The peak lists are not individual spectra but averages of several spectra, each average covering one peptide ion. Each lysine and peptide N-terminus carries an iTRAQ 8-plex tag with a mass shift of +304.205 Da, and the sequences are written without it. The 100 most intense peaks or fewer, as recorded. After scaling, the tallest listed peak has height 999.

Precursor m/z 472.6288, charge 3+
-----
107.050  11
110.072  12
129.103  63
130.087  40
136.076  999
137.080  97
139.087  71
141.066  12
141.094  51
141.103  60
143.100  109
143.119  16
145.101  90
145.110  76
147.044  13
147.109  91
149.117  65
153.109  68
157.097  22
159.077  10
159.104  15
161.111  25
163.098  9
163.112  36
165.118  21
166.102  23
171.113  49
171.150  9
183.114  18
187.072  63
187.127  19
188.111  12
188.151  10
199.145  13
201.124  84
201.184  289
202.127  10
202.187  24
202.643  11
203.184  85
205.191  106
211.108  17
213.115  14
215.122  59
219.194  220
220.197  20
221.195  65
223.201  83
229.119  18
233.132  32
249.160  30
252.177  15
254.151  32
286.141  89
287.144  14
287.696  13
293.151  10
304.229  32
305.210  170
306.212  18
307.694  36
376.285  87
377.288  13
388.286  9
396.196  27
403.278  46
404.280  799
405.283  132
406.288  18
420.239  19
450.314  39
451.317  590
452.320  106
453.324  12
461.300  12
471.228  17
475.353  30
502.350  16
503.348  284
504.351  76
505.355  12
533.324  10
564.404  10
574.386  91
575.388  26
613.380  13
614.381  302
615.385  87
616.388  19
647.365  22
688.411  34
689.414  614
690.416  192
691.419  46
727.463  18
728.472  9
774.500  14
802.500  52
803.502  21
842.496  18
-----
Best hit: VVADLYK - 99%
Formula: C52[13C]14H110N14[15N]2O17 | Monoisotopic mass: 1414.8645 Da
Assigned peaks:
136.076 → Imm-Y
137.080 → Imm-Y M+1
143.119 → int VA-28
159.077 → int AD-28
171.113 → int VA
187.072 → int AD
201.124 → int DL-28
202.127 → int DL-28 M+1
229.119 → int DL
286.141 → int VAD
287.144 → int VAD M+1
305.210 → whole tag
306.212 → whole tag M+1
307.694 → y2(2+)
376.285 → a1
377.288 → a1 M+1
404.280 → b1
405.283 → b1 M+1
406.288 → b1 M+2
451.317 → y1
452.320 → y1 M+1
453.324 → y1 M+2
475.353 → a2
503.348 → b2
504.351 → b2 M+1
505.355 → b2 M+2
574.386 → b3
575.388 → b3 M+1
614.381 → y2
615.385 → y2 M+1
616.388 → y2 M+2
689.414 → b4
690.416 → b4 M+1
691.419 → b4 M+2
727.463 → y3
728.472 → y3 M+1
774.500 → a5
802.500 → b5
803.502 → b5 M+1
842.496 → y4

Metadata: The sample is from Escherichia coli. Fragmentation used: HCD.